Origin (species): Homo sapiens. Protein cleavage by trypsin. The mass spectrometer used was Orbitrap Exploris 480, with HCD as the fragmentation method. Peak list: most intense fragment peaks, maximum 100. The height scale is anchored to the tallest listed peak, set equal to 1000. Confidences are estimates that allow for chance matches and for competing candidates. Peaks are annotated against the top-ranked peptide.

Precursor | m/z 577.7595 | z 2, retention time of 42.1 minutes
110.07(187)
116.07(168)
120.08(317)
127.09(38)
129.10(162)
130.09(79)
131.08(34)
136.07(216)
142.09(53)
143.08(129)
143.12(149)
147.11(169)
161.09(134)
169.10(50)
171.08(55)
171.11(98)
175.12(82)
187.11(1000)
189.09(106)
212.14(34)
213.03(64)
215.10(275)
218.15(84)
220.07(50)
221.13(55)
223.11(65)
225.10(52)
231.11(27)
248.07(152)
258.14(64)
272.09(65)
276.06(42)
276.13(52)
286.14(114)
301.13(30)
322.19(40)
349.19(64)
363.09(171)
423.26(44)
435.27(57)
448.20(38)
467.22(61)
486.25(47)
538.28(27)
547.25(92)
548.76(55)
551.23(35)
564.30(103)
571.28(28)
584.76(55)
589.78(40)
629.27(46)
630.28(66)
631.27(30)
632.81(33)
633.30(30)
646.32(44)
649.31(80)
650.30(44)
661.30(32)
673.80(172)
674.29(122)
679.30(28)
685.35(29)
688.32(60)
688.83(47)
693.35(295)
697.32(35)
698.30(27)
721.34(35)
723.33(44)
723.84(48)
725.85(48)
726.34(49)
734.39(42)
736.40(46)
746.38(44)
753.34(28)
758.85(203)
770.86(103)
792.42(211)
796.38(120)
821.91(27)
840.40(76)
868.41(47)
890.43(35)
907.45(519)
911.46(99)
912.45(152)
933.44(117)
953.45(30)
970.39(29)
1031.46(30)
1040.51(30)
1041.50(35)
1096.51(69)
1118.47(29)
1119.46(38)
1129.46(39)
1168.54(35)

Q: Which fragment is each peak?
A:
imm. F 120.08
y1 175.12
a2 220.07
b2 248.07
y2 322.19
b3 363.09
y3 435.27
y5 693.35
y6 792.42
y7-NH3 890.43
y7 907.45

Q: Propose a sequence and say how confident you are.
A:
1) SC[+57.0215]DVEEIFR	99%

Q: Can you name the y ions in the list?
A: y1, y2, y3, y5, y6 and y7.

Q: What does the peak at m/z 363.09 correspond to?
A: At m/z 363.09: b3, corresponding to the first 3 residues (SCD), charge 1+.

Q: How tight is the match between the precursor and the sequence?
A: The expected m/z is 577.7610, making the error -2.5 ppm.

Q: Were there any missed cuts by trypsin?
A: No missed sites.